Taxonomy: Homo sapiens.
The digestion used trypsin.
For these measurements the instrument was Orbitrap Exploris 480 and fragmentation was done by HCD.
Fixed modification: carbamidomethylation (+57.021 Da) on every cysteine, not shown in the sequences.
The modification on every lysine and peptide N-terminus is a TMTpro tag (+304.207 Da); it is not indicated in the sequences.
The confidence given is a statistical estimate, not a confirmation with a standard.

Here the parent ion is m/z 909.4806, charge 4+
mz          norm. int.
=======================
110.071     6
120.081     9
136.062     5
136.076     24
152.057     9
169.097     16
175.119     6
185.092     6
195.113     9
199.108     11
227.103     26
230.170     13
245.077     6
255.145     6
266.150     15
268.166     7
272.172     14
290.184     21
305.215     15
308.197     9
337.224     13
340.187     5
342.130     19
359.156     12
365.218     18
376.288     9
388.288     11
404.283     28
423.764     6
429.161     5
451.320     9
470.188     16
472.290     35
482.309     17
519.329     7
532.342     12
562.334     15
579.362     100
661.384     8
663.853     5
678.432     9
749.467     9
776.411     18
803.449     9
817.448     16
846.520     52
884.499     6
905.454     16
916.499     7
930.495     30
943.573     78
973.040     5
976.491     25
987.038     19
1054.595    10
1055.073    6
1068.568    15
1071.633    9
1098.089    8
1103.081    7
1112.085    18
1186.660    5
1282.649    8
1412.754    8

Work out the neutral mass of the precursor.
Subtract 1.00728 from the m/z and multiply the result by 4: 3633.893 Da.

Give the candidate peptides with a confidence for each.
1. VQEDEAPPRPPLPELYSPEDQPPAVPPLPR, probability 99%

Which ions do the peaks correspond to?
m/z 175.119: y1
m/z 272.172: y2
m/z 482.309: y4
m/z 579.362: y5
m/z 290.184: y5^2+
m/z 678.432: y6
m/z 749.467: y7
m/z 846.520: y8
m/z 423.764: y8^2+
m/z 943.573: y9
m/z 472.290: y9^2+
m/z 1071.633: y10
m/z 1186.660: y11
m/z 1412.754: y13
m/z 404.283: b1
m/z 532.342: b2
m/z 661.384: b3
m/z 776.411: b4
m/z 905.454: b5
m/z 976.491: b6
m/z 663.853: b9^2+
m/z 817.448: b12^2+
m/z 930.495: b14^2+
m/z 987.038: b15^2+
m/z 1068.568: b16^2+
m/z 1112.085: b17^2+
m/z 1282.649: b20^2+
m/z 255.145: y2-NH3
m/z 562.334: y5-NH3
m/z 1103.081: b17-H2O^2+
m/z 376.288: a1
m/z 169.097: internal-AP
m/z 185.092: internal-SP
m/z 195.113: internal-PP
m/z 199.108: internal-PE-CO
m/z 227.103: internal-PE
m/z 245.077: internal-ED
m/z 266.150: internal-APP
m/z 268.166: internal-PAV
m/z 308.197: internal-PPL
m/z 340.187: internal-LPE
m/z 342.130: internal-PED
m/z 365.218: internal-PPAV
m/z 429.161: internal-SPED
m/z 470.188: internal-PEDQ
m/z 136.076: imm(Y)
m/z 305.215: intact tag

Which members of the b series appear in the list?
b1, b2, b3, b4, b5, b6, b9, b12, b14, b15, b16, b17 and b20.

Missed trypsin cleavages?
Missed sites: 0.

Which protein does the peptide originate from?
Isoform 2 of Pleckstrin homology domain-containing family A member 7 (PLEKHA7, Q6IQ23-2), residues 915 to 944; number of other genes with the same peptide: 1.

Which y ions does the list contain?
y1, y2, y4, y5, y6, y7, y8, y9, y10, y11 and y13.